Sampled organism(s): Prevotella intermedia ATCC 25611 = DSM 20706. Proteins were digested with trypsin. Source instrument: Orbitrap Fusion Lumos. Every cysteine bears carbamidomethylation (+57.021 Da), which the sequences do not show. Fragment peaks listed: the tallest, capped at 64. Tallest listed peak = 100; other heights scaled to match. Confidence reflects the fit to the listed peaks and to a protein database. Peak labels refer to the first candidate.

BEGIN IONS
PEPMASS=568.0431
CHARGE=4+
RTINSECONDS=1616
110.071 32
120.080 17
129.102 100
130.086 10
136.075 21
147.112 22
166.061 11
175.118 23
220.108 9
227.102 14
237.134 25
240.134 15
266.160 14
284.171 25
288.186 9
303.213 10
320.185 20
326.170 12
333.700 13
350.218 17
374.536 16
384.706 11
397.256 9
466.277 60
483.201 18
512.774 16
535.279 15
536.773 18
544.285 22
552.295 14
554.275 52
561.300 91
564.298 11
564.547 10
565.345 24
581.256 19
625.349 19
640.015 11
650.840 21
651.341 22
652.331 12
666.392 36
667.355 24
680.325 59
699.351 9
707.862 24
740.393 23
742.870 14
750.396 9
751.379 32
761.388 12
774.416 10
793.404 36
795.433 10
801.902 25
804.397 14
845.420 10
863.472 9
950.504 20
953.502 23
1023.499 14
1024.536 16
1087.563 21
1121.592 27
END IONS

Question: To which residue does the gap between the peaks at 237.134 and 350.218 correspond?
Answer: gap=113.084; residue=leucine or isoleucine (L/I); residue mass=113.084

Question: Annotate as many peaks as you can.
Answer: 147.112 [y(1)], 284.171 [y(2)], 397.256 [y(3)], 863.472 [y(7)], 950.504 [y(8)], 1087.563 [y(9)], 544.285 [y(9)^2], 650.840 [y(12)^2], 707.862 [y(13)^2], 751.379 [y(14)^2], 801.902 [y(15)^2], 237.134 [b(2)], 350.218 [b(3)], 554.275 [b(5)], 667.355 [b(6)], 384.706 [b(7)^2], 129.102 [y(1)-H2O], 130.086 [y(1)-NH3], 266.160 [y(2)-H2O], 535.279 [y(9)-H2O^2], 699.351 [y(13)-NH3^2], 742.870 [y(14)-NH3^2], 750.396 [b(7)-H2O], 110.071 [Imm-H], 651.341 [y(12)^2 iso1]

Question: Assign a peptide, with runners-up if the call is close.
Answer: VHLM(ox)GLTSNGGVHSSLEHLHK
Certainty: 99%
Runners-up: none